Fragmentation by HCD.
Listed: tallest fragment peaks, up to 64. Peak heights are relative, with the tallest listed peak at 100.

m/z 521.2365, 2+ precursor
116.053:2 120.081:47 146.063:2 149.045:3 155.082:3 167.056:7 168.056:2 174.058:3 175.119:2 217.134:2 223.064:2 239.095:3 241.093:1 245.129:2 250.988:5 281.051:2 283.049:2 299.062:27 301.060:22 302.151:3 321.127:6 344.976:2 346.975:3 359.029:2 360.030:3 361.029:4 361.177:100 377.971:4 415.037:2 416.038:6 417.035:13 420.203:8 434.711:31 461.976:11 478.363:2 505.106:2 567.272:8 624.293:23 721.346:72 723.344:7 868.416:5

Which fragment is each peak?
175.119 -> y1 +R, 420.203 -> y4 +GGM, 567.272 -> y5 +F, 624.293 -> y6 +G, 721.346 -> y7 +P, 361.177 -> y7++, 868.416 -> y8 +F, 434.711 -> y8++, 174.058 -> b1 +[+42.0106]-M, 321.127 -> b2 +F, 146.063 -> a1, 155.082 -> int(PG), 217.134 -> int(FP-CO), 245.129 -> int(FP), 302.151 -> int(FPG), 120.081 -> F immonium

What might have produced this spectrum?
- [+42.0106]-MFPGFGGMR: secure

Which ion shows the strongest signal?
The annotation at m/z 361.177 is y7++, which stands for the last 7 residues (PGFGGMR), charge 2+.